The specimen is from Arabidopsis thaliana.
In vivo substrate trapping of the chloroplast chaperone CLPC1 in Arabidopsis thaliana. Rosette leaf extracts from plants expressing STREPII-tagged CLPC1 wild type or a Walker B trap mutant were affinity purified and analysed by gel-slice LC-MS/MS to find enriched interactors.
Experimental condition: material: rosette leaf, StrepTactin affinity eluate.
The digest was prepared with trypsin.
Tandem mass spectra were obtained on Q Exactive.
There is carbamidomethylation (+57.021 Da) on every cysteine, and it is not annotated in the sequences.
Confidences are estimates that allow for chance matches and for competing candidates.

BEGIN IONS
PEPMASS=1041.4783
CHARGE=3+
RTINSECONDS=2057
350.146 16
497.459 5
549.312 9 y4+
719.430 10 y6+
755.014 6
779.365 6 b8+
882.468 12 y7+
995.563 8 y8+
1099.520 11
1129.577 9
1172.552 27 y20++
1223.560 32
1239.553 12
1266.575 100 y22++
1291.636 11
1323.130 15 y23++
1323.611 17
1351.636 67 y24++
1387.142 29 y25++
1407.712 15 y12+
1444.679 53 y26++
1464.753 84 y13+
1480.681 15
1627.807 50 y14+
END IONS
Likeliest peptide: YADAGLSTFDMADHYGPAEDLYGIFINR
Conf.: 0.90
Formula: C141H200N34O45S
Calculated mass: 3121.4128 Da
Mass error: +0.1 ppm
Matched intensity: 78%
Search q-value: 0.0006
Order taken from the database: Y1-A2, S7-T8, F9-H14, P17-D20, G23-I24, F25-R28